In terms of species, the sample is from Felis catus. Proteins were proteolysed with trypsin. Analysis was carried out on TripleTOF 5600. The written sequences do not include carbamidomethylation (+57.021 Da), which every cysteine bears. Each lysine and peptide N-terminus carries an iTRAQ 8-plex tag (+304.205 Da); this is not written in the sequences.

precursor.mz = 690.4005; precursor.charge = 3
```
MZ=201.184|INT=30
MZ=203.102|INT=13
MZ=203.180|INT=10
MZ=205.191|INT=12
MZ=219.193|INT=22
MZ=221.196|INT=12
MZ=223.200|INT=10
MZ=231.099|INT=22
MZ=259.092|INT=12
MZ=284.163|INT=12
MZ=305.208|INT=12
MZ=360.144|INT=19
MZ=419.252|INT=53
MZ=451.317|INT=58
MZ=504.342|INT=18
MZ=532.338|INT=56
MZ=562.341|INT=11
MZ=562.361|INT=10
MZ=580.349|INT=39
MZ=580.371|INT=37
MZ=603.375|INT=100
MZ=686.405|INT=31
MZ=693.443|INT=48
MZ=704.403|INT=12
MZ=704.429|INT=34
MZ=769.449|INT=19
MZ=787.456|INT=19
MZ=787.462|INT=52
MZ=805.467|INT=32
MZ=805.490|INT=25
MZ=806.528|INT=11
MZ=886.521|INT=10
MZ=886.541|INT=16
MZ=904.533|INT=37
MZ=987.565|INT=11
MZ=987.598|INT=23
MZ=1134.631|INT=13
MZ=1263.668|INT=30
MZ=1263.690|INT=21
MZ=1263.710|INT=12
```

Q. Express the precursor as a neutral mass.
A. 2068.180 Da; that is (m/z − 1.00728) times 3.

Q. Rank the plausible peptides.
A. NLATTVTEEILEK (prob. 0.99)

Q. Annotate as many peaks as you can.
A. 451.317 is y1+ | 693.443 is y3+ | 806.528 is y4+ | 419.252 is b1+ | 532.338 is b2+ | 603.375 is b3+ | 704.429 is b4+ | 805.467 is b5+ | 904.533 is b6+ | 1134.631 is b8+ | 1263.668 is b9+ | 562.341 is y2-H2O+ | 686.405 is b4-H2O+ | 787.462 is b5-H2O+ | 886.521 is b6-H2O+ | 987.565 is b7-H2O+ | 504.342 is a2+ | 203.102 is int(TT) | 231.099 is int(TE) | 259.092 is int(EE)

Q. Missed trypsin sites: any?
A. No missed sites.

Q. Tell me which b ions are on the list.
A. b1, b2, b3, b4, b5, b6, b8 and b9.

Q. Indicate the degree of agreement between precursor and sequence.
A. The calculated m/z comes out at 690.4032, for an error of -3.9 ppm.

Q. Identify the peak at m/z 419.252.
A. m/z 419.252 is b1+: the first residue (N), charge 1+.